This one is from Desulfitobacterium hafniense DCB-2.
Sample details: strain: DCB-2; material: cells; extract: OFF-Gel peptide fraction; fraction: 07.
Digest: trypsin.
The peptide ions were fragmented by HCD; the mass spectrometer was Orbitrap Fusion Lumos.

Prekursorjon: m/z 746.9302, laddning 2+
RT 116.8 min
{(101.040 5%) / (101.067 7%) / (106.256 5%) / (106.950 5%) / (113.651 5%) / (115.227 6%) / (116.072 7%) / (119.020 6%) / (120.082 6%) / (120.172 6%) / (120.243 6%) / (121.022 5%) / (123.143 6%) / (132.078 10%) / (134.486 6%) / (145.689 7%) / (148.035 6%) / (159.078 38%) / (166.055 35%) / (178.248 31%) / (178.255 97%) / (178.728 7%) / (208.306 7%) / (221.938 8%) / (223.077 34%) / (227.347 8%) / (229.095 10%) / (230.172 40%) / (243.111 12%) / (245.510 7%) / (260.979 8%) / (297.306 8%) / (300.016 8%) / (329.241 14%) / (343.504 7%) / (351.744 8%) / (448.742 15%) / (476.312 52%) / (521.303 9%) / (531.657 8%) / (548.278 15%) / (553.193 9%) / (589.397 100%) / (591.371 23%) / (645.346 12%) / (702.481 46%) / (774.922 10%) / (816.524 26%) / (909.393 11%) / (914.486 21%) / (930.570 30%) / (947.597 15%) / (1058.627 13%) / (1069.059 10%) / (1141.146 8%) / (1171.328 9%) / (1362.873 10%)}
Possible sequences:
* [TMT6plex]-VFILNNQVLGM[Oxidation] (prob. 99%)
Elemental formula: C65[13C]4H114N15[15N]O18S; Calculated mass: 1491.8322 Da; Error: +9.1 ppm; Protein: Acetolactate synthase (Dhaf_3617, B8FQU7); Neutral mass: 1491.846 Da; Specificity: one end was not made by the enzyme; Residues whose order the peaks leave open: V8-L9
Fragment matches:
{(101.040 5%) n/a / (101.067 7%) n/a / (106.256 5%) n/a / (106.950 5%) n/a / (113.651 5%) n/a / (115.227 6%) n/a / (116.072 7%) n/a / (119.020 6%) n/a / (120.082 6%) imm. F / (120.172 6%) n/a / (120.243 6%) n/a / (121.022 5%) n/a / (123.143 6%) n/a / (132.078 10%) n/a / (134.486 6%) n/a / (145.689 7%) n/a / (148.035 6%) n/a / (159.078 38%) y2-CH4SO / (166.055 35%) y1 / (178.248 31%) n/a / (178.255 97%) n/a / (178.728 7%) n/a / (208.306 7%) n/a / (221.938 8%) n/a / (223.077 34%) y2 / (227.347 8%) n/a / (229.095 10%) n/a / (230.172 40%) cleaved tag / (243.111 12%) n/a / (245.510 7%) n/a / (260.979 8%) n/a / (297.306 8%) n/a / (300.016 8%) n/a / (329.241 14%) b1 / (343.504 7%) n/a / (351.744 8%) n/a / (448.742 15%) n/a / (476.312 52%) b2 / (521.303 9%) n/a / (531.657 8%) n/a / (548.278 15%) n/a / (553.193 9%) n/a / (589.397 100%) b3 / (591.371 23%) n/a / (645.346 12%) n/a / (702.481 46%) b4 / (774.922 10%) n/a / (816.524 26%) b5 / (909.393 11%) n/a / (914.486 21%) n/a / (930.570 30%) b6 / (947.597 15%) n/a / (1058.627 13%) b7 / (1069.059 10%) n/a / (1141.146 8%) n/a / (1171.328 9%) n/a / (1362.873 10%) n/a}